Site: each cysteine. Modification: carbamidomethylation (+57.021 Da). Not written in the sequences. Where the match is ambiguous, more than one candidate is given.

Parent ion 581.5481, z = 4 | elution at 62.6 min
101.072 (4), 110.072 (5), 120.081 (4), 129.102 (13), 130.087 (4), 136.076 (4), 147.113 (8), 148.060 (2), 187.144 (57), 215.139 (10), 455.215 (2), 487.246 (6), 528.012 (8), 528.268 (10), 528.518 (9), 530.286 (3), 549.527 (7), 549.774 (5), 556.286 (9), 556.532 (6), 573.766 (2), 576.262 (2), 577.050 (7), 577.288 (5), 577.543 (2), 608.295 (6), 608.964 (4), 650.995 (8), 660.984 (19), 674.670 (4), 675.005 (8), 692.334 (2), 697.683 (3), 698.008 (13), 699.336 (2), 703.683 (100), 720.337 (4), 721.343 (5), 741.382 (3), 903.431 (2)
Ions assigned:
y(1)-H2O	129.102
y(1)-NH3	130.087
imm(Y)	136.076
y(1)	147.113
a(2)	187.144
b(2)	215.139
y(12)^3+	487.246
y(18)^4+	528.012
y(18)^4+ isotope	528.268
y(18)^4+ 2nd isotope	528.518
y(9)^2+	530.286
y(19)^4+	556.286
y(19)^4+ isotope	556.532
precursor-H2O^4+	577.050
precursor-NH3^4+	577.288
precursor-NH3^4+ isotope	577.543
y(15)^3+	608.295
y(16)^3+	650.995
y(17)^3+	674.670
y(17)^3+ isotope	675.005
y(18)^3+	703.683
y(19)^3+	741.382
y(15)-NH3^2+	903.431
Proposed sequence: TISAKYAEERDRAEAEAREK, probability 90%
Elemental formula: C96H159N31O36 | Explained intensity: 78% | Cleavages seen: 8 of 19 | Protein: Myosin-9 (MYH9, P35579) | Organism: Homo sapiens

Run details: organism=Homo sapiens. The peptides result from digestion with trypsin. Spectra were acquired by HCD fragmentation.